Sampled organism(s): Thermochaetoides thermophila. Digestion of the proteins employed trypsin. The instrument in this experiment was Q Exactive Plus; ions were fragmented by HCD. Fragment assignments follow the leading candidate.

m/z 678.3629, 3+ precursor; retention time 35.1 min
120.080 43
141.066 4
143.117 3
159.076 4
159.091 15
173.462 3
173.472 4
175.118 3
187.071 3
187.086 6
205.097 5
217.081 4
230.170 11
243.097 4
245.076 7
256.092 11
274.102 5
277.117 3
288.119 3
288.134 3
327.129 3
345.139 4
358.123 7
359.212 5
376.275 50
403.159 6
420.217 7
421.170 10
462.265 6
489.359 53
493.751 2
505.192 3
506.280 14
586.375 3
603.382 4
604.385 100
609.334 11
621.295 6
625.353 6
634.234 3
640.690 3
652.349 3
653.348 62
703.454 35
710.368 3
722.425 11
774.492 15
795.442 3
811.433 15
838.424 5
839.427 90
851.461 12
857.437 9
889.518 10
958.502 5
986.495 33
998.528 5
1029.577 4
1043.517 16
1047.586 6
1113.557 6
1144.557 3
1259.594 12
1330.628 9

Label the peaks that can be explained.
mz,ion
376.275,y1+ +K(+229.16)
489.359,y2+ +L
604.385,y3+ +D
703.454,y4+ +V
774.492,y5+ +A
889.518,y6+ +D
1047.586,y8+ +GT
359.212,b1+ +(+229.16)-Q(+0.98)
506.280,b2+ +F
653.348,b3+ +F
839.427,b4+ +W
986.495,b5+ +F
1043.517,b6+ +G
1144.557,b7+ +T
1259.594,b8+ +D
1330.628,b9+ +A
586.375,y3-H2O+
1029.577,y8-H2O+
625.353,a3+
811.433,a4+
958.502,a5+
141.066,internal-GT-H2O
159.076,internal-GT
187.071,internal-DA
205.097,internal-FG
217.081,internal-TD
256.092,internal-GTD-H2O
274.102,internal-GTD
288.119,internal-TDA
345.139,internal-GTDA
421.170,internal-FGTD
120.080,Imm-F
159.091,Imm-W
230.170,intact tag

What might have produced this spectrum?
1. (+229.16)-Q(+0.98)FFWFGTDAVDLK(+229.16): 0.99